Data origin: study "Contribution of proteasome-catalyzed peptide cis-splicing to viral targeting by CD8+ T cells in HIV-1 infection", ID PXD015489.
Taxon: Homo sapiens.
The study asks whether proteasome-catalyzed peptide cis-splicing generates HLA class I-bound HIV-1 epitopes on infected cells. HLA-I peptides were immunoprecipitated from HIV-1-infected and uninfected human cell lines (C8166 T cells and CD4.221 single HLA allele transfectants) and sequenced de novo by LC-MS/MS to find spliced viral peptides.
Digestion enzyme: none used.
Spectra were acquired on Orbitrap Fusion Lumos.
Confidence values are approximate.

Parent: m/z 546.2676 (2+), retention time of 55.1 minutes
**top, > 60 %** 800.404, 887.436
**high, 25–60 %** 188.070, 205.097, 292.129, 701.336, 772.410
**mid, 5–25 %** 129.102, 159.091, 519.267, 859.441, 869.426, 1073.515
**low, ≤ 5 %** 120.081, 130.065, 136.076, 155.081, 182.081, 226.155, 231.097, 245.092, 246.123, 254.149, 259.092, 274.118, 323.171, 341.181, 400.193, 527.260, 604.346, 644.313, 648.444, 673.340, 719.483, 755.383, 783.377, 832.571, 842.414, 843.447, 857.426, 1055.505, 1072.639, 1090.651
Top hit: RENFPGVSW (prob. 99%)
Modifications: none
Calculated monoisotopic mass: 1090.5196 Da
Mass error: +1.0 ppm
Backbone bonds with an ion: 5 of 8
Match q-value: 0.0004
From protein: S-phase kinase-associated protein 2 (SKP2, Q13309)
Species: Homo sapiens
Measured neutral mass: 1090.521 Da
Order taken from the database: R1-N3, F4-P5
Peak annotations:
120.081: Imm-F
155.081: internal PG
159.091: Imm-W
205.097: y1
254.149: internal PGV
274.118: y2-H2O
292.129: y2
341.181: internal PGVS
400.193: b3
527.260: y5-H2O
644.313: b5
673.340: a6
701.336: b6
772.410: a7
783.377: b7-NH3
800.404: b7
859.441: a8
869.426: b8-H2O
887.436: b8